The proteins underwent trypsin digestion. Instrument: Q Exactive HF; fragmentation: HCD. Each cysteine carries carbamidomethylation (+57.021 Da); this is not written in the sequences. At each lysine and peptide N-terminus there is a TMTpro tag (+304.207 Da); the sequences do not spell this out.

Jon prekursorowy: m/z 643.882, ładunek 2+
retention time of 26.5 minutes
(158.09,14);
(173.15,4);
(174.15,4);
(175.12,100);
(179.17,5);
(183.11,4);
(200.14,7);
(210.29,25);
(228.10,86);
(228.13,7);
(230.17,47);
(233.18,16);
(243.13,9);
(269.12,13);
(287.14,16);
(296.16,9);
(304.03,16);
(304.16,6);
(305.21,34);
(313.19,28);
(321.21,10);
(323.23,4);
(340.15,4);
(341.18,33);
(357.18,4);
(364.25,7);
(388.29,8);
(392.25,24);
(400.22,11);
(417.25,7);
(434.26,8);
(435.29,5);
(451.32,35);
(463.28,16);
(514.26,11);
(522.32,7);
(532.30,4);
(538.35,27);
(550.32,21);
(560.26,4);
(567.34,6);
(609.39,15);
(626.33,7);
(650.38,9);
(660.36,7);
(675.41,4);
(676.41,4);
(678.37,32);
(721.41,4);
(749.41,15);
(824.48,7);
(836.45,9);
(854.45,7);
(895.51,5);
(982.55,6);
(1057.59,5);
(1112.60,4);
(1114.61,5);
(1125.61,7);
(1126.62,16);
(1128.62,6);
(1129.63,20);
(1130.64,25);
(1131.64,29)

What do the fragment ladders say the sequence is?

The precursor ion (m/z 643.882, charge 2+) has a neutral mass of 1285.749 Da.

y ladder from the C-terminus, baseline water + proton = 19.018:
y1 451.32: +432.30 = K(+304.21)
y2 538.35: +87.03 = S
y3 609.39: +71.04 = A
y5 824.48: +215.09 = tentatively N + T, or Q + S, order unknown
y6 895.51: +71.03 = A
Gap from the last y ion to MH+: 391.25 = S with the terminal +304.21

b ladder, starting at 1.007 for a proton, read from the N-terminus:
b1 392.25: +391.24 = S with the terminal +304.21
b2 463.28: +71.03 = A
b3 550.32: +87.04 = S
b4 678.37: +128.05 = Q
b5 749.41: +71.04 = A
b6 836.45: +87.04 = S
How far from the last b ion to MH+ minus water? 432.30 = K(+304.21)

The peptide matched here is SASQASK; its mass is calculated as 1285.749 Da.

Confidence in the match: almost certain
Fragment annotation:
269.12: internal ASQ-H2O
287.14: internal ASQ
305.21: whole tag
364.25: a_1
392.25: b_1
435.29: a_2
451.32: y_1
463.28: b_2
522.32: a_3
532.30: b_3-H2O
538.35: y_2
550.32: b_3
609.39: y_3
650.38: a_4
660.36: b_4-H2O
678.37: b_4
721.41: a_5
749.41: b_5
824.48: y_5
836.45: b_6
895.51: y_6